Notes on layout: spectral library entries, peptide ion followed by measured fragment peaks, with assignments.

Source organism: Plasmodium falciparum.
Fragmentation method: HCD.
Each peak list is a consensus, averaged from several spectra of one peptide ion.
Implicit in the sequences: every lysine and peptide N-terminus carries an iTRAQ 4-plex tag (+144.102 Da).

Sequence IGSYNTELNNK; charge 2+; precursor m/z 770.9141
	105.540 (62)
	145.105 (377)
	145.110 (999) cleaved tag
	164.906 (50)
	175.118 (162)
	200.139 (122)
	203.965 (55)
	216.145 (127)
	228.180 (90)
	230.078 (76)
	230.197 (150) a1
	235.224 (49)
	245.485 (50)
	258.191 (177) b1
	269.105 (50)
	280.530 (49)
	282.224 (50)
	291.213 (300) y1
	301.113 (480)
	315.210 (60) b2
	369.175 (78)
	372.668 (70)
	379.209 (143)
	384.235 (195) b3-H2O
	386.203 (120)
	397.169 (105)
	402.244 (316) b3
	405.256 (361) y2
	414.197 (62)
	422.158 (52)
	426.283 (71)
	439.230 (69)
	444.507 (97)
	445.801 (82)
	450.202 (56)
	450.281 (106)
	456.290 (256)
	460.265 (101)
	478.277 (350)
	478.842 (48)
	519.299 (495) y3
	536.307 (60)
	537.314 (179) a4
	547.301 (90) b4-H2O
	564.359 (66)
	564.846 (64)
	565.309 (153) b4
	572.740 (56)
	593.036 (54)
	613.342 (79)
	615.353 (56) y4-NH3
	620.892 (100)
	632.382 (338) y4
	641.342 (195)
	642.336 (60)
	662.785 (174)
	670.551 (51)
	677.914 (148)
	679.350 (269) b5
	692.138 (52)
	705.681 (56)
	735.436 (53)
	748.906 (69)
	752.406 (78) a6
	761.425 (204) y5
	761.902 (197) precursor-H2O(2+)
	762.394 (416) precursor-NH3(2+)
	763.408 (56)
	780.401 (121) b6
	829.532 (216)
	862.474 (233) y6
	876.329 (54)
	909.442 (356) b7
	976.516 (301) y7
	999.640 (597)
	1001.344 (91)
	1004.100 (61)
	1022.518 (88) b8
	1052.375 (53)
	1083.029 (91)
	1085.616 (82)
	1109.684 (86)
	1110.680 (132)
	1114.430 (72)
	1127.697 (489)
	1136.565 (77) b9
	1137.678 (77)
	1139.585 (113) y8
	1226.603 (100) y9
	1251.593 (104)
	1265.616 (72) y10-H2O
	1266.610 (202) y10-NH3
	1267.575 (146)
	1268.607 (85)
	1283.630 (441) y10
	1324.563 (311)
	1379.677 (142)
	1395.596 (81)
	1396.707 (421)
	1417.407 (52)
Confidence in the match: firm

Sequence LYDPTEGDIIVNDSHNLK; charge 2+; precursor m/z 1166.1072
	110.072 (77) imm. H
	129.102 (41)
	136.076 (55) imm. Y
	145.108 (181) cleaved tag
	145.114 (20)
	147.113 (11)
	158.093 (12)
	169.098 (11)
	175.119 (62)
	185.093 (12)
	199.109 (11) PT internal
	212.067 (11)
	214.120 (15) VN internal
	225.100 (12) SH internal
	226.120 (12)
	228.135 (26) NL internal
	228.183 (15)
	229.094 (11)
	230.198 (64) a1
	243.135 (15)
	244.094 (31)
	245.077 (11)
	246.157 (11)
	252.111 (12) HN internal
	256.130 (13)
	258.194 (149) b1
	274.154 (14)
	286.140 (11) GDI internal
	287.134 (11)
	291.216 (293) y1
	302.098 (11) EGD internal
	311.172 (10)
	335.137 (15)
	343.163 (12)
	345.227 (11)
	348.237 (17)
	378.248 (12)
	385.175 (11) PTEG internal
	388.269 (15)
	389.147 (12)
	393.264 (12) a2
	402.250 (11)
	404.301 (111) y2
	416.264 (16)
	421.259 (80) b2
	424.308 (11)
	438.283 (27)
	444.261 (26)
	464.300 (11)
	482.189 (10)
	500.201 (77) PTEGD internal
	518.192 (28)
	518.345 (134) y3
	534.278 (14)
	535.285 (37)
	536.286 (999) b3
	568.214 (13)
	570.268 (10)
	613.287 (30) PTEGDI internal
	630.323 (83)
	655.405 (95) y4
	667.282 (14)
	681.294 (10)
	716.367 (30)
	724.423 (12) y5-H2O
	725.417 (26)
	726.371 (11)
	734.387 (11) b5
	735.391 (12)
	742.435 (213) y5
	758.413 (30)
	780.365 (41)
	841.415 (29)
	857.464 (78) y6
	863.429 (49) b6
	887.459 (63)
	893.453 (13)
	923.433 (11)
	954.478 (13) y7-NH3
	955.474 (13) y7-NH3 13C
	971.505 (103) y7
	992.526 (11)
	1032.496 (14)
	1035.479 (113) b8
	1070.576 (93) y8
	1123.582 (14)
	1148.569 (55) b9
	1149.565 (59) b9 13C
	1158.100 (12)
	1183.654 (70) y9
	1261.642 (12) b10
	1296.738 (34) y10
	1300.669 (13)
	1314.670 (102)
	1340.647 (113)
	1357.675 (115)
	1392.641 (27)
	1468.791 (38) y12
	1795.944 (28) y15
	1796.942 (55) y15 13C
Confidence in the match: firm

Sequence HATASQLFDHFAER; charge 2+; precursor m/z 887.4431
	101.107 (16)
	102.104 (13)
	104.111 (32)
	110.072 (80) imm. H
	129.102 (25)
	136.076 (29)
	145.108 (155) cleaved tag
	147.113 (17)
	175.119 (201) y1
	179.065 (119)
	181.069 (84)
	182.073 (102)
	209.104 (21)
	216.098 (16) SQ internal
	226.119 (15)
	228.183 (10)
	230.199 (10)
	244.093 (14)
	254.174 (32) a1
	257.140 (14) HF-CO internal
	258.194 (26)
	269.125 (12)
	282.169 (129) b1
	285.135 (41) HF internal
	287.135 (13) y2-NH3
	291.215 (73)
	304.163 (21) y2
	325.212 (23) a2
	353.206 (97) b2
	375.200 (56) y3
	400.162 (18) FDH internal
	401.289 (20)
	404.300 (24)
	410.229 (23)
	436.244 (102) b3-H2O
	454.254 (67) b3
	457.293 (65)
	481.265 (19)
	485.215 (14) HFAE internal
	488.285 (39)
	507.282 (60) b4-H2O
	522.268 (70) y4
	525.292 (83) b4
	570.375 (71)
	594.314 (53) b5-H2O
	601.370 (60)
	612.324 (38) b5
	626.815 (13) b10(2+)
	629.352 (34)
	641.317 (14) y5-H2O
	641.412 (57)
	642.301 (49) y5-NH3
	659.327 (999) y5
	722.371 (44) b6-H2O
	732.354 (13)
	740.384 (75) b6
	757.331 (18) y6-NH3
	774.354 (68) y6
	826.887 (67)
	827.390 (85)
	844.543 (105)
	853.468 (76) b7
	856.434 (12)
	871.538 (29)
	878.440 (71) precursor-H2O(2+)
	921.423 (95) y7
	971.461 (39)
	1000.537 (29) b8
	1034.509 (99) y8
	1115.563 (83) b9
	1145.538 (30) y9-NH3
	1162.568 (48) y9
	1232.580 (19) y10-NH3
	1249.597 (150) y10
	1318.612 (19)
	1320.634 (116) y11
	1404.672 (15)
	1421.682 (142) y12
	1474.705 (40) y13-H2O
	1492.721 (183) y13
	1612.760 (39)
	1629.781 (185)
Confidence in the match: firm

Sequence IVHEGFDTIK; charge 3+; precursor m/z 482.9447
	102.055 (215) imm. E
	110.072 (420) imm. H
	127.051 (24)
	127.087 (36)
	129.103 (153)
	130.051 (23)
	130.087 (90)
	136.076 (152)
	143.118 (45)
	145.109 (475) cleaved tag
	147.113 (123)
	155.082 (39)
	156.078 (28)
	157.098 (21)
	158.093 (30)
	162.092 (27)
	175.120 (128)
	177.103 (53) GF-CO internal
	183.114 (22)
	183.150 (43)
	185.166 (21)
	187.072 (29) EG internal
	187.145 (46)
	189.088 (23) DT-CO internal
	201.125 (28)
	205.098 (23) GF internal
	207.114 (248)
	209.141 (25) VH-CO internal
	217.083 (33) DT internal
	226.120 (34)
	228.136 (31)
	228.183 (38)
	230.199 (44) a1
	231.135 (37)
	233.167 (29)
	233.668 (182)
	234.147 (32)
	235.109 (52) FD-CO internal
	237.136 (24) VH internal
	244.094 (37)
	246.195 (37)
	247.665 (239) b3(2+)
	251.181 (72)
	258.195 (103) b1
	261.157 (58)
	263.104 (28) FD internal
	264.185 (51)
	267.111 (30) HE internal
	268.167 (31)
	273.121 (26)
	289.213 (29)
	291.216 (999) y1
	292.180 (65)
	298.190 (70)
	301.116 (29)
	301.201 (28)
	301.657 (34)
	306.122 (32)
	308.175 (43)
	312.187 (181) b4(2+)
	313.182 (34)
	317.695 (25)
	318.125 (26)
	319.250 (22)
	331.693 (28) b5-H2O(2+)
	339.205 (28)
	340.698 (300) b5(2+)
	357.179 (48)
	357.264 (164) b2
	359.208 (40)
	389.238 (23)
	391.231 (26)
	400.236 (78)
	404.302 (385) y2
	405.261 (28)
	438.286 (37)
	466.329 (85) a3
	471.240 (29)
	471.747 (81) b7(2+)
	494.324 (118) b3
	501.355 (90)
	505.350 (165) y3
	506.282 (43)
	551.371 (51)
	562.825 (23)
	576.298 (44)
	586.269 (42)
	602.367 (37) y4-H2O
	617.341 (36)
	619.368 (27)
	620.378 (103) y4
	623.370 (22) b4
	635.320 (23)
	643.288 (30)
	656.322 (26)
	673.350 (328)
	680.391 (34) b5
	730.416 (32)
	820.417 (108)
	824.470 (28) y6
Confidence in the match: firm